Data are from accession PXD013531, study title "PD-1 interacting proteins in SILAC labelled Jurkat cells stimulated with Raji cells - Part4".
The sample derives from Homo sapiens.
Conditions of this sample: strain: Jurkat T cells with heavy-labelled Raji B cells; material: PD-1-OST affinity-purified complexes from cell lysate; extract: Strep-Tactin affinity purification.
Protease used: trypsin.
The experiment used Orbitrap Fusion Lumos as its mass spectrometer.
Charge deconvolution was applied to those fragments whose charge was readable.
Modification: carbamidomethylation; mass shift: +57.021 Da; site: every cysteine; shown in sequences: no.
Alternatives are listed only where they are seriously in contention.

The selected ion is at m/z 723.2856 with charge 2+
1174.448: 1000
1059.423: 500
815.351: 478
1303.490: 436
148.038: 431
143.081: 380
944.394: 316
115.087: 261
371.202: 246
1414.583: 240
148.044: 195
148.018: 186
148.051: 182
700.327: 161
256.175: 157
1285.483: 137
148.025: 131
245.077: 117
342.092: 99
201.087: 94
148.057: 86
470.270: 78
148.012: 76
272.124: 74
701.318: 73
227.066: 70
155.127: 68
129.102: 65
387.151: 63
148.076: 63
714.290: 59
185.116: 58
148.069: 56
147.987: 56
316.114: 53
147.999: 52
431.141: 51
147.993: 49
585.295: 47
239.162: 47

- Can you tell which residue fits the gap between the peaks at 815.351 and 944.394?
  Spacing 129.043 -> glutamate (E), residue mass 129.043.

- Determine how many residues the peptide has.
  It contains 13 residues.

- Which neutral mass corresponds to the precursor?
  Multiplying (m/z − 1.00728) by 2 gives a neutral mass of 1444.557 Da.

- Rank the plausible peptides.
  AAEDDEDDDVDTK[+8.0142] [almost certain]

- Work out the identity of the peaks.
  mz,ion
115.09,a2
143.08,b2
155.13,y1
201.09,internal-AE
227.07,internal-ED-H2O
245.08,internal-ED
256.18,y2
272.12,b3
316.11,internal-AED
371.20,y3
387.15,b4
431.14,internal-AEDD
470.27,y4
585.30,y5
700.33,y6
815.35,y7
944.39,y8
1059.42,y9
1174.45,y10
1285.48,y11-H2O
1303.49,y11